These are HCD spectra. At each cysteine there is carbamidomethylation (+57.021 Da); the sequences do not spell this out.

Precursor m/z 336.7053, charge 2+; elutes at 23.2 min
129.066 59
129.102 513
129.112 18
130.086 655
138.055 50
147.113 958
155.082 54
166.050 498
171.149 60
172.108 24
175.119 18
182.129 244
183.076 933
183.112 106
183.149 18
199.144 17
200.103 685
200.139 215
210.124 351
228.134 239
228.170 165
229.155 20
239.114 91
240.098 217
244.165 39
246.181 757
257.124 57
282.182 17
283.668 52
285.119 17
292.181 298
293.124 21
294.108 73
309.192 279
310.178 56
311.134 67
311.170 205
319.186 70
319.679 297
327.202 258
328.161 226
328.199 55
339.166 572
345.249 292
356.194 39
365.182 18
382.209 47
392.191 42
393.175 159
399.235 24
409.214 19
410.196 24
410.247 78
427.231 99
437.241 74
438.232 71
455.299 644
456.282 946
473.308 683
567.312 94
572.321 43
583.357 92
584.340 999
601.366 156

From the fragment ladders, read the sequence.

Precursor m/z 336.7053, charge 2+, neutral mass 671.396 Da.

y ladder as read from the C-terminus, with water plus a proton (19.018) as the base:
y1 147.113: +128.095 = K
y2 246.181: +99.068 = V
y3 345.249: +99.068 = V
y4 473.308: +128.059 = Q
y5 601.366: +128.058 = Q
From: last y ion; to: whole peptide (MH+); difference: 71.04 = A

Reading the b ions from the N-terminus, with a proton (1.007) as the start:
b2 200.103: +199.096 = a gap that could be A + Q
b3 328.161: +128.058 = Q
b4 427.231: +99.070 = V
The whole peptide (MH+ - H2O) lies 227.16 above the last b ion, matching a gap that could be K + V

AQQVVK is the matched peptide, and its calculated mass is 671.397 Da.

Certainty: near certain, 99%
What each peak is:
147.113,y1
246.181,y2
345.249,y3
473.308,y4
601.366,y5
200.103,b2
328.161,b3
427.231,b4
129.102,y1-H2O
130.086,y1-NH3
228.170,y2-H2O
229.155,y2-NH3
455.299,y4-H2O
456.282,y4-NH3
584.340,y5-NH3
183.076,b2-NH3
311.134,b3-NH3
172.108,a2
399.235,a4
171.149,internal VV-CO
199.144,internal VV
200.139,internal QV-CO
228.134,internal QV
257.124,internal QQ
327.202,internal QVV
356.194,internal QQV